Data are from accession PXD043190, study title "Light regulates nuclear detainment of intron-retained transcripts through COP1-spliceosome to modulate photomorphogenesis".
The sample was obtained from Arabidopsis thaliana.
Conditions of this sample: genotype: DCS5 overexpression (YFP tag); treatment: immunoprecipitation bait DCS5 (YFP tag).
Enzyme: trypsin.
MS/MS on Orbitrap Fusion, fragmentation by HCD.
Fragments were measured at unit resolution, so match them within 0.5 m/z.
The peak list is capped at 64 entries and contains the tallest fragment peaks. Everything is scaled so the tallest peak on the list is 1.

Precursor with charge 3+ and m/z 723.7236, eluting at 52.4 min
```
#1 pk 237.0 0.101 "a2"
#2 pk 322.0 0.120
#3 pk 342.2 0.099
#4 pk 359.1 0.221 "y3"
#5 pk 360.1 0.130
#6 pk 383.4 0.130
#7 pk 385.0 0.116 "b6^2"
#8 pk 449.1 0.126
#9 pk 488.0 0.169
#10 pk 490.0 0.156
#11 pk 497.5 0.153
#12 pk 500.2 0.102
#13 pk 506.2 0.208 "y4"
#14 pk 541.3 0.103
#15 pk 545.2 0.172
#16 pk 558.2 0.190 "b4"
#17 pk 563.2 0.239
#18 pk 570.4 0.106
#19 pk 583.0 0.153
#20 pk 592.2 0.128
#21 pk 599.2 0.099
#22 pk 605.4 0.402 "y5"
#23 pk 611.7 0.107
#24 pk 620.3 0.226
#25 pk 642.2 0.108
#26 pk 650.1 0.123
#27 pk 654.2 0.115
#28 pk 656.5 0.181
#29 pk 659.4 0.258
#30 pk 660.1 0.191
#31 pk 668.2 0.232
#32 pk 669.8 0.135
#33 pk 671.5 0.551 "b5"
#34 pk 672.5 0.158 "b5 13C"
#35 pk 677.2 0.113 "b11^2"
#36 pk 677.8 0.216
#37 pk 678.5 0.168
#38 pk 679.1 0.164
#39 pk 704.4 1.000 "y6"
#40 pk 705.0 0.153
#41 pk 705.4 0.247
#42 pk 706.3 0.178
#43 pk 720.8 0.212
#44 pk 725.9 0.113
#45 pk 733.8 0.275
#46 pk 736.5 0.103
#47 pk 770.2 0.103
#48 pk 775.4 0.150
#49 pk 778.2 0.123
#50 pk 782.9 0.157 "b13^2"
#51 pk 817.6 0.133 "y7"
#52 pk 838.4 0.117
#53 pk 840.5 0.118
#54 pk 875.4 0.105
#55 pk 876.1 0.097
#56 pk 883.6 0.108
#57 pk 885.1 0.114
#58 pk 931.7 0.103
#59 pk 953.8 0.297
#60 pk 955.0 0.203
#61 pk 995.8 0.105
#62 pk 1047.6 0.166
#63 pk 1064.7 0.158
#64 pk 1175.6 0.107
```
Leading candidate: TYHRIPINQDNIVVFPSR
Conf.: 0.99
Chemical formula: C98H153N29O27
Theoretical neutral mass: 2168.1491 Da
Cleavages seen: 8 of 17
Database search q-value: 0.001
Order not fixed by the main ion series: T1-R4, I7-N11, P16-R18